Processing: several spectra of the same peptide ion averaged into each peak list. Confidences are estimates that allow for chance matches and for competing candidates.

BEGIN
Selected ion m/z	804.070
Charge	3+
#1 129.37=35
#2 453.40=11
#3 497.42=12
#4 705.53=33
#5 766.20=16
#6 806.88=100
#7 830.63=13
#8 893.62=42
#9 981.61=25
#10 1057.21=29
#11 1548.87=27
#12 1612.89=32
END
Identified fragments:
y1-H2O: 129.37
y7: 705.53
y22 3+: 766.20
y16 2+: 806.88
y9: 893.62
y16: 1612.89
Putative IDs:
1. DAILFTHPPM(+15.99)GSFSSTGLTISSK (confidence 60%)

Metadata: The origin of the sample is Zea mays. Fragmentation = HCD. Fragment m/z values are accurate only to about 0.5.